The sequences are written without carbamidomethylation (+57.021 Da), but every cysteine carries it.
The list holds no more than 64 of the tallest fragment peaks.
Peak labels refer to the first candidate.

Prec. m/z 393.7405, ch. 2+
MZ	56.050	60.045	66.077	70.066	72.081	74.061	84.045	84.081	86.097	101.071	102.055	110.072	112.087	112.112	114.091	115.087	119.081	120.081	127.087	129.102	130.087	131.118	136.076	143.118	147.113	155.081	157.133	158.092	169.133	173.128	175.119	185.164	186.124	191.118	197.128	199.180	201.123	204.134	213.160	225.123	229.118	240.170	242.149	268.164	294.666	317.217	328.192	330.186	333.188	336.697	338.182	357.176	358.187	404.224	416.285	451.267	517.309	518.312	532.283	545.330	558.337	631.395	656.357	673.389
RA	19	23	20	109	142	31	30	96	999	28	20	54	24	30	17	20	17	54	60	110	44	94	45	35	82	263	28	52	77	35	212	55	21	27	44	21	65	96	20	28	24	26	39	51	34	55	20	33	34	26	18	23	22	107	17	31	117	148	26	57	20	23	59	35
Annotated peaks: {"147.11": "y1 +K", "204.13": "y2 +G", "317.22": "y3 +I", "416.29": "y4 +V", "545.33": "y5 +E", "673.39": "y6 +Q", "242.15": "b2 +LQ", "129.10": "y1-H2O", "130.09": "y1-NH3", "186.12": "y2-H2O", "656.36": "y6-NH3", "328.19": "y6-H2O^2+", "225.12": "b2-NH3", "357.18": "int(QEV)", "72.08": "imm(V)", "84.05": "imm(E-H2O)", "84.08": "imm(K-NH3)", "86.10": "imm(L/I)", "101.07": "imm(Q)", "102.06": "imm(E)"}
ID: LQEVIGK - secure
PTMs: none | Formula: C35H63N9O11 | Monoisotopic mass: 785.4647 Da | Mass error: +2.2 ppm | Share of listed intensity explained: 47% | Bonds covered: 6 of 6 | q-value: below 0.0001 | From protein: Nesprin-2 (SYNE2, Q8WXH0) | Location: 5337-5343 | Observed mass: 785.466 Da | Order not fixed by the main ion series: none

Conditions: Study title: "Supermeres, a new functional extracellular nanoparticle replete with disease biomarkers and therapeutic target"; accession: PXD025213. Species of origin: Homo sapiens. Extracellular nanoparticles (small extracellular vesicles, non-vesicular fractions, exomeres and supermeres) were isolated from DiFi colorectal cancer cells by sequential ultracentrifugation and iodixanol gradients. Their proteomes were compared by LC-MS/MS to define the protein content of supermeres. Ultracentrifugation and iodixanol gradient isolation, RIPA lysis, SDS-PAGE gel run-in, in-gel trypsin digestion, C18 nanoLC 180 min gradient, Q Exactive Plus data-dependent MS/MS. The protease here was trypsin. Data were collected with HCD fragmentation on Q Exactive Plus.